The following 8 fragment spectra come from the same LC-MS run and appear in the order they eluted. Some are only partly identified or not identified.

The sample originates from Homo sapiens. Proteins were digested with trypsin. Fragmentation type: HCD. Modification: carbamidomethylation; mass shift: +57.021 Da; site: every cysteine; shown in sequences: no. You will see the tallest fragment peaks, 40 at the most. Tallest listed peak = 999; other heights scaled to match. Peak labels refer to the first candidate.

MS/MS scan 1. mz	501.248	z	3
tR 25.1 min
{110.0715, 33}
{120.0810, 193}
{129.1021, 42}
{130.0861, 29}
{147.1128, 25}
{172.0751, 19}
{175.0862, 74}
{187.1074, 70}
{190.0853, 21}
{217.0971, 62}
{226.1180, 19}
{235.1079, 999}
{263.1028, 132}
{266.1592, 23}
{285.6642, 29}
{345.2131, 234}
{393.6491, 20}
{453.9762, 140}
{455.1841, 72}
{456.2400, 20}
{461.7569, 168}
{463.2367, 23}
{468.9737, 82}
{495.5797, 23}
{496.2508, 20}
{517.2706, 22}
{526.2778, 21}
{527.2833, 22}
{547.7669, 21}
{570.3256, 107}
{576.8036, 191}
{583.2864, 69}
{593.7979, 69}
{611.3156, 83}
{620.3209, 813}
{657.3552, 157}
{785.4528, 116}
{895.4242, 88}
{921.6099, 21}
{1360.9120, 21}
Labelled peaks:
147.1128: y1 +K
345.2131: y3 +PT
570.3256: y5 +PQ
285.6642: y5^2
657.3552: y6 +S
785.4528: y7 +K
461.7569: y8^2 +H
526.2778: y9^2 +E
576.8036: y10^2 +T
620.3209: y11^2 +S
263.1028: b2 +DF
129.1021: y1-H2O
130.0861: y1-NH3
456.2400: y4-NH3
517.2706: y9-H2O^2
611.3156: y11-H2O^2
235.1079: a2
226.1180: PQ internal
266.1592: HK internal
496.2508: TEHK internal
110.0715: imm(H)
120.0810: imm(F)
Assignment: DFSTEHKSPQPTK (confidence 99%)

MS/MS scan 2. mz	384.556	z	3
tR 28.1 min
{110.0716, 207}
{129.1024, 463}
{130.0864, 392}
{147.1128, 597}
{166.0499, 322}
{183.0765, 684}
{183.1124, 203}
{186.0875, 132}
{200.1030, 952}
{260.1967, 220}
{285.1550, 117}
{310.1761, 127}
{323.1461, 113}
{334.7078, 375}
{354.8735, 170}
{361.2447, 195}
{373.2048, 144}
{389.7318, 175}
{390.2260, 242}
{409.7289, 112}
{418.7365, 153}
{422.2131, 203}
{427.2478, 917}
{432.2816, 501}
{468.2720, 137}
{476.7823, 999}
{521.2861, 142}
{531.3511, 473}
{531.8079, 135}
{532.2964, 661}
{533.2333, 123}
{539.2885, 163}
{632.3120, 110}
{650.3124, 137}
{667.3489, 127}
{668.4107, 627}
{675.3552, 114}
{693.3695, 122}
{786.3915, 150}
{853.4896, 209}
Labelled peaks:
147.1128: y1 +K
260.1967: y2 +L
361.2447: y3 +T
432.2816: y4 +A
531.3511: y5 +V
668.4107: y6 +H
334.7078: y6^2
853.4896: y8 +GQ
427.2478: y8^2
476.7823: y9^2 +V
200.1030: b2 +AQ
129.1024: y1-H2O
130.0864: y1-NH3
389.7318: y7-H2O^2
390.2260: y7-NH3^2
418.7365: y8-NH3^2
468.2720: y9-NH3^2
531.8079: y10-H2O^2
532.2964: y10-NH3^2
183.0765: b2-NH3
186.0875: GQ internal
285.1550: QVG internal
323.1461: GQH internal
422.2131: VGQH internal
110.0716: imm(H)
Assignment: AQVGQHVATLK (confidence 99%)

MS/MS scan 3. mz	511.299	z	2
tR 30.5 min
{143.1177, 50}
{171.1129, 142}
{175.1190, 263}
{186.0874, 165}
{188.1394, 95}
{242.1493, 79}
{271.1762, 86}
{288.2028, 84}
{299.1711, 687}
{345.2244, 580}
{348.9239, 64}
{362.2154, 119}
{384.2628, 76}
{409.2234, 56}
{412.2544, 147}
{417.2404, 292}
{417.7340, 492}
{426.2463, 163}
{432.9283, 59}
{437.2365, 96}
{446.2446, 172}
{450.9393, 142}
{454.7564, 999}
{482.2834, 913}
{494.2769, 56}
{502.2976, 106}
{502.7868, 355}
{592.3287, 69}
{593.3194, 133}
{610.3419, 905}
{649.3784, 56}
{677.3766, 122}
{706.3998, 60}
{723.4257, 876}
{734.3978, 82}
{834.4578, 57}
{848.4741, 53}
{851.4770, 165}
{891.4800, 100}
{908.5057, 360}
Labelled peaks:
175.1190: y1 +R
288.2028: y2 +L
345.2244: y3 +G
482.2834: y4 +H
610.3419: y5 +Q
723.4257: y6 +L
362.2154: y6^2
851.4770: y7 +Q
426.2463: y7^2
908.5057: y8 +G
454.7564: y8^2
171.1129: b2 +LG
299.1711: b3 +Q
412.2544: b4 +L
677.3766: b6 +QH
734.3978: b7 +G
593.3194: y5-NH3
706.3998: y6-NH3
834.4578: y7-NH3
417.7340: y7-NH3^2
891.4800: y8-NH3
446.2446: y8-NH3^2
143.1177: a2
271.1762: a3
384.2628: a4
649.3784: a6
502.2976: precursor-H2O^2
502.7868: precursor-NH3^2
186.0874: GQ internal
242.1493: QL internal
Assignment: LGQLQHGLR (confidence 99%)

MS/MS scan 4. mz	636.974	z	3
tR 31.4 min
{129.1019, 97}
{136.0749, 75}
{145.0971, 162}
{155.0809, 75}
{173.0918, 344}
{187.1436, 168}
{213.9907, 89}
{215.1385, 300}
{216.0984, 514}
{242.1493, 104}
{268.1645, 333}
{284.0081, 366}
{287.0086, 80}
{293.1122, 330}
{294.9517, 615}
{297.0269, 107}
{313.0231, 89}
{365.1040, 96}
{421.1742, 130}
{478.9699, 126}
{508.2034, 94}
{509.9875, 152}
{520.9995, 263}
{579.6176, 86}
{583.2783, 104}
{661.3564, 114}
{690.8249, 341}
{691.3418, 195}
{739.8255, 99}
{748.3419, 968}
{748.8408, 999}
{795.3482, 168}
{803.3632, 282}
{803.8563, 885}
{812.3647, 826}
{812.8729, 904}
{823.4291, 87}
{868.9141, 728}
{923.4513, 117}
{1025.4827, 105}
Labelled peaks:
923.4513: y7
583.2783: y9^2 +NQ
690.8249: y11^2 +NT
748.3419: y12^2 +D
812.3647: y13^2 +Q
868.9141: y14^2 +L
173.0918: b2 +AT
129.1019: y1-H2O
739.8255: y12-NH3^2
803.3632: y13-H2O^2
803.8563: y13-NH3^2
155.0809: b2-H2O
268.1645: b3-H2O
145.0971: a2
187.1436: TL-CO internal
215.1385: TL internal
216.0984: NT internal
242.1493: LQ internal
748.8408: y12^2 isotope
812.8729: y13^2 isotope
Assignment: ATLQDNTNQTEN(deam)RFQK (confidence 50%); or ATLQDNTNQTENRFQ(deam)K (confidence 30%); or ATLQDNTN(deam)QTENRFQK (confidence 5%)
The doubt is over which residue is modified.

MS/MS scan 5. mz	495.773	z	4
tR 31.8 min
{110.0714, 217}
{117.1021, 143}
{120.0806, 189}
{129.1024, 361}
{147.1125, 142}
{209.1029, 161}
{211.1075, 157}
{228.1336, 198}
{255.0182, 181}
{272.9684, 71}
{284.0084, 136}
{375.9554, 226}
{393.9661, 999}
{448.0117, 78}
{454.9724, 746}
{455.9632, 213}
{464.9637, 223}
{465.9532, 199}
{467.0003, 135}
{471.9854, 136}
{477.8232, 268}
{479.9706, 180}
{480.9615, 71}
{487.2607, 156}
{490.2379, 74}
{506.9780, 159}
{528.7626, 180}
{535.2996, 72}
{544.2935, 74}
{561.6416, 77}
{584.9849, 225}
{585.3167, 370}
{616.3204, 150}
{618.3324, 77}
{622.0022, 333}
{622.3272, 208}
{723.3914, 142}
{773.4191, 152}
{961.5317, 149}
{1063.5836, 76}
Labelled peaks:
147.1125: y1 +K
961.5317: y8
723.3914: y12^2
584.9849: y15^3 +AHV
228.1336: b2 +VQ
535.2996: b5 +AHV
129.1024: y1-H2O
211.1075: b2-NH3
110.0714: imm(H)
120.0806: imm(F)
585.3167: y15^3 isotope
Assignment: VQAHVVHFTTNTEKLQK (confidence 90%)

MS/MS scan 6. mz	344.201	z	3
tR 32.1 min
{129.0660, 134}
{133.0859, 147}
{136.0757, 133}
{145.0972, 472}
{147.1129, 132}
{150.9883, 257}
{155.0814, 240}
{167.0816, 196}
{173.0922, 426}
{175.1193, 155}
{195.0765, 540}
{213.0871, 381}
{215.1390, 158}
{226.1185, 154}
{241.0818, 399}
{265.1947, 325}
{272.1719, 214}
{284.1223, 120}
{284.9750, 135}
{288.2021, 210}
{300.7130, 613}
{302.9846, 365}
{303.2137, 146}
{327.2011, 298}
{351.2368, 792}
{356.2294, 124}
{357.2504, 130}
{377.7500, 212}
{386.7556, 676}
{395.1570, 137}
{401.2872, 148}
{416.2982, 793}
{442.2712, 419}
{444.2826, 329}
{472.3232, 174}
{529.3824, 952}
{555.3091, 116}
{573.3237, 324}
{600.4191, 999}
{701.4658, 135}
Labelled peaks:
147.1129: y1 +K
303.2137: y2 +R
416.2982: y3 +L
529.3824: y4 +L
265.1947: y4^2
600.4191: y5 +A
300.7130: y5^2
701.4658: y6 +T
351.2368: y6^2
386.7556: y7^2 +A
377.7500: y7-H2O^2
442.2712: y8-H2O^2
241.0818: b2-H2O
145.0972: AT-CO internal
155.0814: AT-H2O internal
173.0922: AT internal
Assignment: EEATALLRK (confidence 99%)

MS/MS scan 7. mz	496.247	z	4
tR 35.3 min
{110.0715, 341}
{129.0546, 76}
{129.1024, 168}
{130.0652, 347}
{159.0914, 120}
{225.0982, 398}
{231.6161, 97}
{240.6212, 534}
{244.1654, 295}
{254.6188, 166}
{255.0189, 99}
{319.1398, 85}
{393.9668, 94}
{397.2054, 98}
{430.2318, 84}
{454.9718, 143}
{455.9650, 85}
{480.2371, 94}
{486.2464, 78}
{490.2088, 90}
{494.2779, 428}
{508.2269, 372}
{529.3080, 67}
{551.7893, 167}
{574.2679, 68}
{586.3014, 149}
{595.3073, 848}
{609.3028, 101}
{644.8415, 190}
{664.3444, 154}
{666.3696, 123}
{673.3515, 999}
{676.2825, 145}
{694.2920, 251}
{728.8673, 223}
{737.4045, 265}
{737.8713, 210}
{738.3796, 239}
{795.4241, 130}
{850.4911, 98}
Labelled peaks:
244.1654: y2 +PK
529.3080: y4 +RE
666.3696: y5 +H
737.4045: y6 +A
850.4911: y7 +L
494.2779: y8^2 +H
551.7893: y9^2 +D
595.3073: y10^2 +S
397.2054: y10^3
644.8415: y11^2 +V
430.2318: y11^3
673.3515: y12^2 +G
737.8713: y13^2 +E
225.0982: b2 +HS
508.2269: b4 +PW
254.6188: b4^2
319.1398: b5^2 +E
694.2920: b6 +G
129.1024: y1-H2O
586.3014: y10-H2O^2
664.3444: y12-H2O^2
728.8673: y13-H2O^2
676.2825: b6-H2O
480.2371: a4
110.0715: imm(H)
159.0914: imm(W)
738.3796: y13^2 isotope
Assignment: HSPWEGVSDHLAHREPK (confidence 99%)

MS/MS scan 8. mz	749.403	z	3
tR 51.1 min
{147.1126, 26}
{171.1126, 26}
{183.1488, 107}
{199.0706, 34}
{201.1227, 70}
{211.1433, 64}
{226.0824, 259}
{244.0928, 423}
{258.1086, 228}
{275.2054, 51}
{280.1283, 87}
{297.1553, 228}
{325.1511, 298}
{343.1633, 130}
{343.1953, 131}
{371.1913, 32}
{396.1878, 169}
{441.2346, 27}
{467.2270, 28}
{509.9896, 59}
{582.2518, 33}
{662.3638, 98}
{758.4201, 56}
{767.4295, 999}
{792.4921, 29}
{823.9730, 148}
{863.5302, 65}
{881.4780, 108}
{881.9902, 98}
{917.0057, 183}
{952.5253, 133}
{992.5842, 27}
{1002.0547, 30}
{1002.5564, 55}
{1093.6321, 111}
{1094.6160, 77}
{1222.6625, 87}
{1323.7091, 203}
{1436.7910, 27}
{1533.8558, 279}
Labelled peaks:
147.1126: y1 +K
275.2054: y2 +K
792.4921: y6
863.5302: y7 +A
992.5842: y8 +E
1093.6321: y9 +T
1222.6625: y10 +E
1323.7091: y11 +T
662.3638: y11^2
1436.7910: y12 +I
1533.8558: y13 +P
767.4295: y13^2
823.9730: y14^2 +I
881.4780: y15^2 +D
917.0057: y16^2 +A
952.5253: y17^2 +A
1002.0547: y18^2 +V
244.0928: b2 +EN
343.1633: b3 +V
758.4201: y13-H2O^2
226.0824: b2-H2O
325.1511: b3-H2O
396.1878: b4-H2O
467.2270: b5-H2O
582.2518: b6-H2O
171.1126: VA internal
183.1488: IP-CO internal
211.1433: IP internal
258.1086: AAD internal
371.1913: AADI internal
441.2346: PITE internal
1002.5564: y18^2 isotope
Assignment: ENVAADIPITETEAYQLLKK (confidence 99%)